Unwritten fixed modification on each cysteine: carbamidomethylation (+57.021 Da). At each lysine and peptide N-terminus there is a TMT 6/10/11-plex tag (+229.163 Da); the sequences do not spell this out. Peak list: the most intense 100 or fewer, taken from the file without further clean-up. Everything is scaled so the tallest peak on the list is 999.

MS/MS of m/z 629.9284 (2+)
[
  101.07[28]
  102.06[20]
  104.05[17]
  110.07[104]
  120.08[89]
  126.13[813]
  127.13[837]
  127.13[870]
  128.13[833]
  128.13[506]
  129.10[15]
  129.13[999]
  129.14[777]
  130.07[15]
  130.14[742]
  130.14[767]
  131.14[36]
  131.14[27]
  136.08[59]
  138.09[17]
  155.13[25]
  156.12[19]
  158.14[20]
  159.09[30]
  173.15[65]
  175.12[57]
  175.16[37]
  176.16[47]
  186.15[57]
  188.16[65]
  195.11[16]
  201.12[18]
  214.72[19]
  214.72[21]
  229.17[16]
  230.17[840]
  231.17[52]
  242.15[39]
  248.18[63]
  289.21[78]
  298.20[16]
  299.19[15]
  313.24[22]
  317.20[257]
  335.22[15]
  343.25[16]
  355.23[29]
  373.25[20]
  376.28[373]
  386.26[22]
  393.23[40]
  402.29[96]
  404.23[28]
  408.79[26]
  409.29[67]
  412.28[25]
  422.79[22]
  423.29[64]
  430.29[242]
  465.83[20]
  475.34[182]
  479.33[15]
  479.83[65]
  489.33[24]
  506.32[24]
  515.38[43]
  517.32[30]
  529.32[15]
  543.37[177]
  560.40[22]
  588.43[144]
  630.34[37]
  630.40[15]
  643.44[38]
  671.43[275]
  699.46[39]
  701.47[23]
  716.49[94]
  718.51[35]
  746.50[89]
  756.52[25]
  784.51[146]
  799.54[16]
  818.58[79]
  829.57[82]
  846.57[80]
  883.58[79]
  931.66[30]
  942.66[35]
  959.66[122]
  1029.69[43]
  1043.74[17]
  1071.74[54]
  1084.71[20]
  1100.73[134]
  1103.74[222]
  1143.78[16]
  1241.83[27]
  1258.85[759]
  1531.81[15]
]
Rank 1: SLLQLVK
Chance of being right: 0.50
Other candidates: SILQLVK (0.50)
I/L variants: identical fragment masses.
Measured neutral mass: 1257.842 Da
Annotation for the first candidate: [(101.07, "imm(Q)"), (126.13, "reporter ion"), (127.13, "reporter ion"), (127.13, "reporter ion"), (128.13, "reporter ion"), (128.13, "reporter ion"), (129.13, "reporter ion"), (129.14, "reporter ion"), (130.14, "reporter ion"), (130.14, "reporter ion"), (131.14, "reporter ion"), (131.14, "reporter ion"), (230.17, "intact tag"), (231.17, "intact tag M+1"), (289.21, "a1"), (317.20, "b1"), (355.23, "internal LLQ"), (376.28, "y1"), (402.29, "a2"), (412.28, "b2-H2O"), (430.29, "b2"), (475.34, "y2"), (515.38, "a3"), (543.37, "b3"), (588.43, "y3"), (643.44, "a4"), (671.43, "b4"), (699.46, "y4-NH3"), (716.49, "y4"), (756.52, "a5"), (784.51, "b5"), (829.57, "y5"), (883.58, "b6"), (942.66, "y6"), (1258.85, "parent")]

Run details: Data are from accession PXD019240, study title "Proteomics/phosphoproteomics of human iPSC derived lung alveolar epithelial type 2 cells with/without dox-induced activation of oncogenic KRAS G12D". Source organism: Homo sapiens. Sample details: strain: iPSC line with NKX2-1 GFP and SFTPC tdTomato reporters; material: iPSC-derived alveolar epithelial type 2 cells; genotype: doxycycline-inducible KRAS G12D in AAVS1; extract: whole proteome; tmt mix: doxycycline vs vehicle. The peptides come from proteins digested with trypsin. Mass spectrometer used: Q Exactive HF-X. Note that fragments of known charge are reported as if singly charged.